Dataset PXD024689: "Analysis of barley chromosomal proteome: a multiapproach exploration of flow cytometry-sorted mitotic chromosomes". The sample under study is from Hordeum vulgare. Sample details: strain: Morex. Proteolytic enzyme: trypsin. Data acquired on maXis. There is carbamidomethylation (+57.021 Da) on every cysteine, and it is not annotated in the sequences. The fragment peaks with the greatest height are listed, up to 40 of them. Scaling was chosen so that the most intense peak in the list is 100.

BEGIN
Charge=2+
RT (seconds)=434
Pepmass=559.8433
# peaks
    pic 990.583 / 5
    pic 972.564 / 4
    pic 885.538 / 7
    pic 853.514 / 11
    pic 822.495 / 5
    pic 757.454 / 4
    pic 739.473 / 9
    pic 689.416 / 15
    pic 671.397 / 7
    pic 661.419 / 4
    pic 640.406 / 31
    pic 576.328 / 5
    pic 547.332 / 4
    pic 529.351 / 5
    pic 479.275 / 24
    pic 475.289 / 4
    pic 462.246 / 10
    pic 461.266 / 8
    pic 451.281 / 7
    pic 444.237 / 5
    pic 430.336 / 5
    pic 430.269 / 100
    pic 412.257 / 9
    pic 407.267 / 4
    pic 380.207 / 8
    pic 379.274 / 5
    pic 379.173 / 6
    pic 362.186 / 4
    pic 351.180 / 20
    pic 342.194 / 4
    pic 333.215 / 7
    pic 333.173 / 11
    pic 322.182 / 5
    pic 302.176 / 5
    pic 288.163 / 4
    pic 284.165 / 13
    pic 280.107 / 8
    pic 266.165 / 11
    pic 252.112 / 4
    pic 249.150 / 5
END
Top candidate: KHNVPIPVSK
Posterior probability: 99%
Could also be: none found
Modifications: none | Elemental formula: C51H87N15O13 | Theoretical neutral mass: 1117.6608 Da | Share of listed intensity explained: 79% | Bond coverage: 9 of 9 | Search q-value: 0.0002 | Protein's organism: Hordeum vulgare | Neutral mass: 1117.672 Da
Identified fragments: 430.269 (y4) | 640.406 (y6) | 479.275 (b4) | 351.180 (internal HNV) | 689.416 (b6) | 284.165 (internal PVS) | 853.514 (y8) | 266.165 (b2) | 462.246 (b4-17) | 412.257 (y4-18) | 739.473 (y7) | 380.207 (b3) | 461.266 (b4-18) | 333.215 (y3) | 451.281 (a4) | 885.538 (b8) | 671.397 (b6-18) | 576.328 (b5) | 990.583 (y9) | 661.419 (a6) | 407.267 (internal VPIP) | 252.112 (internal HN) | 972.564 (b9)